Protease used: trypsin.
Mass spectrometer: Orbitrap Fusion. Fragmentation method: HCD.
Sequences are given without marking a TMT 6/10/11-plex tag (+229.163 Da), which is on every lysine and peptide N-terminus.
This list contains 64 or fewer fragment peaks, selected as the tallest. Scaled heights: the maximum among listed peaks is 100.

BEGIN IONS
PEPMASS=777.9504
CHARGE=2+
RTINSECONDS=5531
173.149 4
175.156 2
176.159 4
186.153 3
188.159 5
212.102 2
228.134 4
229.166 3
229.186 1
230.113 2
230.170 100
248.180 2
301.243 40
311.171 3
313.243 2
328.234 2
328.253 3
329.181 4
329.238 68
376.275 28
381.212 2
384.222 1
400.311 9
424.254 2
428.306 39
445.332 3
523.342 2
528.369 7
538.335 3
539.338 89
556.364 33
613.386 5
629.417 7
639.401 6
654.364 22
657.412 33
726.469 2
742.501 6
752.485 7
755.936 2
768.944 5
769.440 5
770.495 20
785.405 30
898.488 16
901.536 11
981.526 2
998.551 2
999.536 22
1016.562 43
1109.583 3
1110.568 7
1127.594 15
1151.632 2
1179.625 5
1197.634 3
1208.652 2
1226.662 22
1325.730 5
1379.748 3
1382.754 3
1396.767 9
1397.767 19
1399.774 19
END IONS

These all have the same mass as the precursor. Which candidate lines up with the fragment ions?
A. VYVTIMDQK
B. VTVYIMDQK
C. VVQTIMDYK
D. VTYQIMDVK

VVQTIMDYK, listed as C.

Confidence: 99%
Interpreted peaks:
- 212.102: internal-QT-18
- 228.134: internal-VQ
- 230.113: internal-QT
- 230.170: whole tag
- 301.243: a1
- 311.171: internal-VQT-18
- 329.181: internal-VQT
- 329.238: b1
- 376.275: y1
- 400.311: a2
- 428.306: b2
- 528.369: a3
- 539.338: y2
- 556.364: b3
- 629.417: a4
- 639.401: b4-18
- 654.364: y3
- 657.412: b4
- 742.501: a5
- 752.485: b5-18
- 768.944: p-18(2+)
- 769.440: p-17(2+)
- 770.495: b5
- 785.405: y4
- 898.488: y5
- 901.536: b6
- 981.526: y6-18
- 998.551: b7-18
- 999.536: y6
- 1016.562: b7
- 1109.583: y7-18
- 1110.568: y7-17
- 1127.594: y7
- 1151.632: a8
- 1179.625: b8
- 1208.652: y8-18
- 1226.662: y8